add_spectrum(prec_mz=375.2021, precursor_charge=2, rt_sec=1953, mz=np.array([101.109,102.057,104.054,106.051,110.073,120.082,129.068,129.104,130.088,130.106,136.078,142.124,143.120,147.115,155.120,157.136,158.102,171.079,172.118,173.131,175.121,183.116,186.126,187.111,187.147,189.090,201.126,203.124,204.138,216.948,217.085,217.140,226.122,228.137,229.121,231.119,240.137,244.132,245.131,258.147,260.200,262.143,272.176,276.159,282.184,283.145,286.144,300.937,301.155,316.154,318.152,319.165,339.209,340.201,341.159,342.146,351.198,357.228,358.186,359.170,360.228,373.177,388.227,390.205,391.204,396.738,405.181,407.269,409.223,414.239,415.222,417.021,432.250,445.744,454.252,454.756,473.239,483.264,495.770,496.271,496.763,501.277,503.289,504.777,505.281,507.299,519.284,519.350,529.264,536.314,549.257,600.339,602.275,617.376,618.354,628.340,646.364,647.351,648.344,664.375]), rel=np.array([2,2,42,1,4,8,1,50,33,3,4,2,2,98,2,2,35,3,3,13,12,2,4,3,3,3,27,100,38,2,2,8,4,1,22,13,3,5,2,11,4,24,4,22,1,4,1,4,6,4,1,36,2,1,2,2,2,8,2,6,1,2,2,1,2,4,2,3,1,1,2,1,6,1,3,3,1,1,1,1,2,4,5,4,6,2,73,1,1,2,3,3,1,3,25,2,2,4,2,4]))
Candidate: MVSIDGK
How sure: high
Modified residues: none
Elemental formula: C31H56N8O11S
Precursor error: +14.3 ppm
Intensity explained: 68%
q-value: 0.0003
Stretches of unproven order: none
Identified fragments:
y1 147.12
y2 204.14
y3 319.17
y4 432.25
y5 519.28
y6 618.35
b2 231.12
b3 318.15
y1-H2O 129.10
y1-NH3 130.09
y2-H2O 186.13
y2-NH3 187.11
y3-H2O 301.16
y4-H2O 414.24
y4-NH3 415.22
y5-H2O 501.28
y6-H2O 600.34
a2 203.12
int SI-CO 173.13
int SI-H2O 183.12
int SI 201.13
int ID 229.12
int IDG 286.14
int SID 316.15
int SIDG 373.18
imm(K) 101.11
imm(M) 104.05
y1-H2O 13C 130.11

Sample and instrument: Experimental condition: material: bacterial cells; medium: meat simulation medium; time: exponential growth phase. Digested with trypsin. Setup: Q Exactive HF-X, HCD.